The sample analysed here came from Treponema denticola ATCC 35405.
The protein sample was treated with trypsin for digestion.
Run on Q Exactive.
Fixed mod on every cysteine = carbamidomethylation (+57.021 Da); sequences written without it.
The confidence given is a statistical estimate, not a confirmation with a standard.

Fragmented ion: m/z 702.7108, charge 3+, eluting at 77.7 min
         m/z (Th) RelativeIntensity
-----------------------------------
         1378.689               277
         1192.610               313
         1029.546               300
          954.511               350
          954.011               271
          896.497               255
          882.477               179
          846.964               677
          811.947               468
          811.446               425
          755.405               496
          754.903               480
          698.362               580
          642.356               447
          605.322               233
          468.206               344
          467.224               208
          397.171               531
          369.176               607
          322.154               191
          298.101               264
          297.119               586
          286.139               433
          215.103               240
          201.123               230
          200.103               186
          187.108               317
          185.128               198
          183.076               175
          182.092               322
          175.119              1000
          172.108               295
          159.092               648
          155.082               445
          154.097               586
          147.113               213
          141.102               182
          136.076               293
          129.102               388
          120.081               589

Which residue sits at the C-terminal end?
R, arginine.

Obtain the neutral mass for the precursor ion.
(m/z − 1.00728) × 3 = 2105.111 Da.

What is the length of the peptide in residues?
17 residues long.

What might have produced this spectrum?
QADVALIWYFTRPQLER
Assignment confidence: confident, 99%

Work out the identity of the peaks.
120.08 → immonium F
136.08 → immonium Y
159.09 → immonium W
172.11 → a2
175.12 → y1
182.09 → b2-H2O
183.08 → b2-NH3
185.13 → internal AL
187.11 → internal DV-CO
200.10 → b2
215.10 → internal DV
286.14 → internal ADV
297.12 → b3-H2O
298.10 → b3-NH3
397.17 → b4-NH3
467.22 → b5-H2O
468.21 → b5-NH3
605.32 → y9 2+
642.36 → y5
698.36 → y10 2+
754.90 → y11 2+
755.41 → y11 2+ M+1
811.45 → y12 2+
811.95 → y12 2+ M+1
846.96 → y13 2+
882.48 → y7-NH3
896.50 → y14 2+
954.01 → y15 2+
954.51 → y15 2+ M+1
1029.55 → y8-NH3
1192.61 → y9-NH3
1378.69 → y10-NH3

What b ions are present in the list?
b2.